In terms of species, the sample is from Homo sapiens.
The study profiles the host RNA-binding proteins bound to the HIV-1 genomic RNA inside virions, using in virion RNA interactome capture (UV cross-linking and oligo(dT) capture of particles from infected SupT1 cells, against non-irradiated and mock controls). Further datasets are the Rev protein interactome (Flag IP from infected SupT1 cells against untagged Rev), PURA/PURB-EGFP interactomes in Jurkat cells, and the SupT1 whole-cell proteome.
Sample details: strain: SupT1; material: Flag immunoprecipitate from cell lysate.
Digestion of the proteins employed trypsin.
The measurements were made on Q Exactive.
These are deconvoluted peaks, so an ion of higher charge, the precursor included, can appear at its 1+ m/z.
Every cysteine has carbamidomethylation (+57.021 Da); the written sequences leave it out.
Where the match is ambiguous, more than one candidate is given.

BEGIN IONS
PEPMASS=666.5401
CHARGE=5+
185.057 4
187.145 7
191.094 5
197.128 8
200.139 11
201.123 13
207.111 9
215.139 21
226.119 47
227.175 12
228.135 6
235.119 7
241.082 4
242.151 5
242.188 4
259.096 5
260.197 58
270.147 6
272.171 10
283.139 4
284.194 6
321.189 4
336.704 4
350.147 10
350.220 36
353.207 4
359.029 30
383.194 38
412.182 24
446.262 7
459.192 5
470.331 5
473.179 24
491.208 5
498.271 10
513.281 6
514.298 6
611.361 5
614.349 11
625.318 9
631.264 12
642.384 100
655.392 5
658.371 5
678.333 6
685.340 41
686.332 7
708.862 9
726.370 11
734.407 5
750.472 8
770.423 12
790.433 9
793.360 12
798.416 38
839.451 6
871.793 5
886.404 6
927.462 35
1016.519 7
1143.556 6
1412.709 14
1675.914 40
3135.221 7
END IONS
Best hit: VLHYGDLEESPQGEVPHDSLQDKLPVADIK, probability 0.90
Modifications: none
Molecular formula: C147H230N38O50
Cleavages seen: 9 of 29
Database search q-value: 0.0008
Taxon: Homo sapiens
Neutral mass: 3327.664 Da
Marked peaks:
197.13  int(VP)
201.12  int(SL)
226.12  int(PQ)
235.12  int(PH)
242.15  int(LQ)
242.19  y(2)-H2O
260.20  y(2)
283.14  int(PQG)
350.15  int(PHD)
350.22  b(3)
383.19  int(GEVP)
412.18  int(PQGE)
446.26  y(4)
473.18  int(HYGD)
513.28  b(4)
611.36  y(11)-H2O 2+
642.38  y(6)
685.34  b(6)
770.42  a(7)
798.42  b(7)
927.46  b(8)
1675.91  y(15)